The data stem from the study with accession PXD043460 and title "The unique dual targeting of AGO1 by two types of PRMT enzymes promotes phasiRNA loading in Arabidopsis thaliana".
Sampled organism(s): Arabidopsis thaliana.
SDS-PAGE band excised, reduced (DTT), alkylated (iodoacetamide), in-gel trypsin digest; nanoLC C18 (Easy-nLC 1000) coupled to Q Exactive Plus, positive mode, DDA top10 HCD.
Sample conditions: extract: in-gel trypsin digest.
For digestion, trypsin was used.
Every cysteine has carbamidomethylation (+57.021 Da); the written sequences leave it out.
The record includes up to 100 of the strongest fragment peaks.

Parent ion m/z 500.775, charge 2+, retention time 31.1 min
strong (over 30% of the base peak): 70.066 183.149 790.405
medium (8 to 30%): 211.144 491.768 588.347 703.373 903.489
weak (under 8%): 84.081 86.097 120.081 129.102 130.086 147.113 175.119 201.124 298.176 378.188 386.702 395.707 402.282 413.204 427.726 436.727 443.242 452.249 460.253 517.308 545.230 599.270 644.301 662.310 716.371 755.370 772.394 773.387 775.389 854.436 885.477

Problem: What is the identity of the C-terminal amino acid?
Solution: It is lysine (K).

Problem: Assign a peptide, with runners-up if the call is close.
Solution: PLSDADRVK
Conf.: confident, 99%

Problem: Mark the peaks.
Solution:
| m/z | ion |
|---|---|
| 70.066 | immonium P |
| 84.081 | immonium K-NH3 |
| 86.097 | immonium L/I |
| 129.102 | y1-H2O |
| 130.086 | y1-NH3 |
| 147.113 | y1 |
| 183.149 | a2 |
| 201.124 | internal-LS |
| 211.144 | b2 |
| 298.176 | b3 |
| 378.188 | b7²⁺ |
| 386.702 | y7-H2O²⁺ |
| 395.707 | y7²⁺ |
| 402.282 | y3 |
| 413.204 | b4 |
| 427.726 | b8²⁺ |
| 443.242 | y8-H2O²⁺ |
| 452.249 | y8²⁺ |
| 491.768 | precursor-H2O²⁺ |
| 517.308 | y4 |
| 588.347 | y5 |
| 599.270 | b6 |
| 703.373 | y6 |
| 755.370 | b7 |
| 772.394 | y7-H2O |
| 790.405 | y7 |
| 854.436 | b8 |
| 885.477 | y8-H2O |
| 903.489 | y8 |

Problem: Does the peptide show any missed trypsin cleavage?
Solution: The chain stayed uncut after R7, which makes 1.

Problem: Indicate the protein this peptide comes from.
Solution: Protein argonaute 1 (AGO1, O04379), residues 405 to 413; the same sequence is also encoded elsewhere (other genes: 2).